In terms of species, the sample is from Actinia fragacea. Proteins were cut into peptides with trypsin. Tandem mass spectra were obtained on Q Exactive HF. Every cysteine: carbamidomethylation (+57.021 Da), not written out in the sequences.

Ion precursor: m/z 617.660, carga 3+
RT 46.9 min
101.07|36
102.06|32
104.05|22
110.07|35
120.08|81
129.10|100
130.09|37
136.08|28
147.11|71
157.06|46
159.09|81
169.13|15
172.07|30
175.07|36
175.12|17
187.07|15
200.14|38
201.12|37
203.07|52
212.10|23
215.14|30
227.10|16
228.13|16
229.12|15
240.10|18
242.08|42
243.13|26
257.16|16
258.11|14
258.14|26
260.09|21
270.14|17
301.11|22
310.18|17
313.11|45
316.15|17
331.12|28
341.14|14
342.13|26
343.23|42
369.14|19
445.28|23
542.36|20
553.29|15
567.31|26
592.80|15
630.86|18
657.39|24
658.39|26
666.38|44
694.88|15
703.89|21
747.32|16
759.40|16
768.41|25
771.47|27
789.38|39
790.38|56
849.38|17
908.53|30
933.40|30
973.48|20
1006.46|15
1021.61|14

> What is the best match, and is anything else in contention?
SDLEEQQLHLNVGLQK (99%)

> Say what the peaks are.
  101.07 imm. Q
  102.06 imm. E
  110.07 imm. H
  129.10 y1-H2O
  130.09 y1-NH3
  147.11 y1
  175.07 a2
  203.07 b2
  257.16 y2-H2O
  258.14 y2-NH3
  316.15 b3
  445.28 y4
  630.86 y11-NH3++
  658.39 y6
  694.88 y12-H2O++
  703.89 y12++
  759.40 y13-H2O++
  768.41 y13++
  771.47 y7
  908.53 y8
  1021.61 y9

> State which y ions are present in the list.
y1, y4, y6, y7, y8, y9, y12 and y13.

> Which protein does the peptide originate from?
Dynein heavy chain, cytoplasmic (LOC116299720, A0A6P8I8B9, Actinia tenebrosa), residues 3186 to 3201.

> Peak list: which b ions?
b2 and b3.

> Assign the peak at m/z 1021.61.
mz=1021.61; ion=y9; description=the last 9 residues (LHLNVGLQK), charge 1+